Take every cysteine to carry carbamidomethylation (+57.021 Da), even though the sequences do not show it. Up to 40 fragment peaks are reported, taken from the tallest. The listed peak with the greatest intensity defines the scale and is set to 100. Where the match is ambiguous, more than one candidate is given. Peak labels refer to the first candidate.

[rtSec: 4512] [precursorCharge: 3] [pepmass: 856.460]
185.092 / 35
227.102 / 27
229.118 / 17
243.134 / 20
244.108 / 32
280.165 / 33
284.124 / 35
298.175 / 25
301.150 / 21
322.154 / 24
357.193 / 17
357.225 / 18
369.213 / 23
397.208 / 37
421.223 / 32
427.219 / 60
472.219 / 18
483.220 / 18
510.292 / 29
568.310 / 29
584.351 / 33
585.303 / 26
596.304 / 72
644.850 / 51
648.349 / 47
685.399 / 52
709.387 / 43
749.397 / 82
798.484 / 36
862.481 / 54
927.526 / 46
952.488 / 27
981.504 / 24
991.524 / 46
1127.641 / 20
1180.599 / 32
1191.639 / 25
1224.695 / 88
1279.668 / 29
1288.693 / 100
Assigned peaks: 322.154 y2, 421.223 y3, 648.349 y5, 749.397 y6, 862.481 y7, 991.524 y8, 1191.639 y10, 1288.693 y11, 644.850 y11^2, 483.220 b6, 596.304 b7, 709.387 b8, 952.488 b10, 1180.599 b12, 1279.668 b13, 357.225 y3-CH4SO, 584.351 y5-CH4SO, 685.399 y6-CH4SO, 798.484 y7-CH4SO, 927.526 y8-CH4SO, 1127.641 y10-CH4SO, 1224.695 y11-CH4SO, 568.310 a7, 185.092 internal-PS, 227.102 internal-PE, 229.118 internal-ID, 243.134 internal-LE, 244.108 internal-GW, 280.165 internal-PSL-H2O, 284.124 internal-PEG, 298.175 internal-PSL, 357.193 internal-IGW, 397.208 internal-PEGI, 427.219 internal-PSLE, 472.219 internal-GWID, 510.292 internal-PEGII
Proposed sequence: AGAPEGIIGWIDVPSLELTNLVM[Oxidation]R
Match confidence: confident
PTMs: oxidation on M23 | Explained intensity: 94% | Bonds covered: 13 of 23 | Organism: Acetivibrio thermocellus | Measured neutral mass: 2566.358 Da

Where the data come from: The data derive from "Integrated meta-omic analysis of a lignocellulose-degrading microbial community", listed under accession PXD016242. Recorded for this sample: organism: SEM1b microbial consortium (Ruminiclostridium thermocellum, Coprothermobacter proteolyticus, Methanothermobacter thermautotrophicus and others); material: cells from culture; medium: spruce cellulose medium; time: 23 h. The peptides result from digestion with trypsin. The peptide ions were fragmented by HCD; the mass spectrometer was Q Exactive.